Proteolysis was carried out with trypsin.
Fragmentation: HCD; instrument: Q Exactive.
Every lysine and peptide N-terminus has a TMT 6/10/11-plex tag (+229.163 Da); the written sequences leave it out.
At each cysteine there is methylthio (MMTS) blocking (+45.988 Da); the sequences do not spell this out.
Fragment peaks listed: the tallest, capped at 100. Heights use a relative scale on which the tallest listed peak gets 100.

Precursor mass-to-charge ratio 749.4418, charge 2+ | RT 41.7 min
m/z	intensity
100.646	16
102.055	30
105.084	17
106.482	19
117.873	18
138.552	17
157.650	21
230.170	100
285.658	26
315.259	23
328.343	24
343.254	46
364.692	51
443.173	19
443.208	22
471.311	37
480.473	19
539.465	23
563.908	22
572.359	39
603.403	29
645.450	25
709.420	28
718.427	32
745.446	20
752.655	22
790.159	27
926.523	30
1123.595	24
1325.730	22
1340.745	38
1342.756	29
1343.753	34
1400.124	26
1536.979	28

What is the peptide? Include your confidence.
LQTHADLNK (secure, 99%)

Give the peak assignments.
intact tag	230.170
a1	315.259
b1	343.254
b2	471.311
b3	572.359
y3	603.403
b4	709.420
y4	718.427
y6	926.523

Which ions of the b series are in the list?
b1, b2, b3 and b4.

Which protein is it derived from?
Spectrin beta chain (SPTB, G1SD01), residues 1339 to 1347.

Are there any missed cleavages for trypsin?
The peptide contains none.

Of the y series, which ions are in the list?
y3, y4 and y6.